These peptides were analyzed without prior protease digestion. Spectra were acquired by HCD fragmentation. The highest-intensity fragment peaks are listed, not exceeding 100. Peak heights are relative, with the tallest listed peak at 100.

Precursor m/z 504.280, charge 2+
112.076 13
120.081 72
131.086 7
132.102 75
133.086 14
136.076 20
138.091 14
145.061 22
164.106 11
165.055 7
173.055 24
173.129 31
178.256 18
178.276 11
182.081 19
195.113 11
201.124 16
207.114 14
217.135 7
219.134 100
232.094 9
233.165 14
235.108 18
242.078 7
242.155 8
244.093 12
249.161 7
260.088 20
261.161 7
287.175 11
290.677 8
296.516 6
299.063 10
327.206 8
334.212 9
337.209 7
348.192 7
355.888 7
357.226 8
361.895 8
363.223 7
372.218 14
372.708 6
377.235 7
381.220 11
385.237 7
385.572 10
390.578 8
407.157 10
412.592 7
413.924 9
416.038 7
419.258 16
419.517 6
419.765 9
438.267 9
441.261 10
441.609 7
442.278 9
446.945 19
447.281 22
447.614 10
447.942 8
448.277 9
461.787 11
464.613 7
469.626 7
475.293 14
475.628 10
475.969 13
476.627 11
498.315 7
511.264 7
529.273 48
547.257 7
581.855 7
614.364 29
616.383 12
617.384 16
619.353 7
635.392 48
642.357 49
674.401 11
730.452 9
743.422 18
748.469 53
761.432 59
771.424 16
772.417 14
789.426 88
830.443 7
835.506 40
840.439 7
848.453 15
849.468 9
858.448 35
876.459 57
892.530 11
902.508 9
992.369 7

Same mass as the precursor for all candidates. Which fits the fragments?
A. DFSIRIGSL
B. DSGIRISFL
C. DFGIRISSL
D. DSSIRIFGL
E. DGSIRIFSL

It's E: DGSIRIFSL. b and y ions matched in the spectrum: 5 for A, 8 for B, 6 for C, 3 for D and 12 for E.

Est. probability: 99%
Annotated peaks:
132.102  y1
219.134  y2
635.392  y5
748.469  y6
835.506  y7
892.530  y8
173.055  b2
260.088  b3
529.273  b5
642.357  b6
789.426  b7
876.459  b8
201.124  y2-H2O
348.192  y3-H2O
617.384  y5-H2O
242.078  b3-H2O
511.264  b5-H2O
858.448  b8-H2O
145.061  a2
232.094  a3
614.364  a6
761.432  a7
207.114  int. FS-CO
233.165  int. IF-CO
235.108  int. FS
261.161  int. IF
357.226  int. SIR
120.081  immonium F